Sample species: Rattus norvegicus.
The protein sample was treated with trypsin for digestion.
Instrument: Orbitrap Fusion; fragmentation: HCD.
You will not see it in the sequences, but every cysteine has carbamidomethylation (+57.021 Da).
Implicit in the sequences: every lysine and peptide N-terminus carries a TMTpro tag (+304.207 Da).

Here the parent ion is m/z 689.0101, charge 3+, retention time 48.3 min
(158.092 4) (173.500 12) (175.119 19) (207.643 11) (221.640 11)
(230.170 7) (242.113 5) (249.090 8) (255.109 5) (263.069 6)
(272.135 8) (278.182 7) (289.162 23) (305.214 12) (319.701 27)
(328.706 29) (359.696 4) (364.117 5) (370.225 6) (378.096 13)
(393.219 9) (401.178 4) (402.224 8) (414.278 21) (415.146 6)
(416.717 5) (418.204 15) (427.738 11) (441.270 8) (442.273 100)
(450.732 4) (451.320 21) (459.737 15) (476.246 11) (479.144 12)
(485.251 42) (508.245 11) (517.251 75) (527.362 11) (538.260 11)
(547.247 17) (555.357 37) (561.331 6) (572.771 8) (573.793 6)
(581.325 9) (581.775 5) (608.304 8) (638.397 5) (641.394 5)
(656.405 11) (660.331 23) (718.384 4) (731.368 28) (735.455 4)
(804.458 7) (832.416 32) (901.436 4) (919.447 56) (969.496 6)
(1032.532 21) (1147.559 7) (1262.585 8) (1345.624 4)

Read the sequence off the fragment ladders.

With m/z 689.0101 and charge 3+, the precursor has a neutral mass of 2064.008 Da.

The y ions, taken from the C-terminus, build up from water plus a proton (19.018):
y1 175.119: +156.101 = R
y2 289.162: +114.043 = N
y3 418.204: +129.042 = E
y4 547.247: +129.043 = E
y5 660.331: +113.084 = L/I
y6 731.368: +71.037 = A
y7 832.416: +101.048 = T
y8 919.447: +87.031 = S
y9 1032.532: +113.085 = L/I
y10 1147.559: +115.027 = D
y11 1262.585: +115.026 = D
From the last y ion to the whole peptide (MH+): 802.43 = a stretch that the mass alone does not identify

Stepping through the b ions from the N-terminus, beginning from a proton (1.007):
b1 442.273: +441.266 = H with the terminal +304.21
b2 555.357: +113.084 = L/I
b3 656.405: +101.048 = T

Across the two ladders, b 656.405 to the complement of y 1262.585: 147.03 = M(+15.99)

Matched peptide: HITM(ox)DDLSTALEENR. Calculated mass: 2064.012 Da. The mass differences alone cannot distinguish L from I.

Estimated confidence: high
Ions assigned: 158.092 [y(1)-NH3] | 175.119 [y(1)] | 221.640 [b(1) 2+] | 249.090 [TM(ox) internal] | 263.069 [M(ox)D internal] | 272.135 [y(2)-NH3] | 278.182 [b(2) 2+] | 289.162 [y(2)] | 305.214 [cleaved tag] | 319.701 [b(3)-H2O 2+] | 328.706 [b(3) 2+] | 364.117 [TM(ox)D internal] | 378.096 [M(ox)DD internal] | 393.219 [b(4)-H2O 2+] | 401.178 [y(3)-NH3] | 402.224 [b(4) 2+] | 414.278 [a(1)] | 418.204 [y(3)] | 442.273 [b(1)] | 450.732 [b(5)-H2O 2+] | 459.737 [b(5) 2+] | 479.144 [TM(ox)DD internal] | 508.245 [b(6)-H2O 2+] | 517.251 [b(6) 2+] | 527.362 [a(2)] | 547.247 [y(4)] | 555.357 [b(2)] | 573.793 [b(7) 2+] | 608.304 [b(8)-H2O 2+] | 638.397 [b(3)-H2O] | 656.405 [b(3)] | 660.331 [y(5)] | 731.368 [y(6)] | 832.416 [y(7)] | 901.436 [y(8)-H2O] | 919.447 [y(8)] | 969.496 [b(6)-CH4SO] | 1032.532 [y(9)] | 1147.559 [y(10)] | 1262.585 [y(11)] | 1345.624 [y(12)-CH4SO]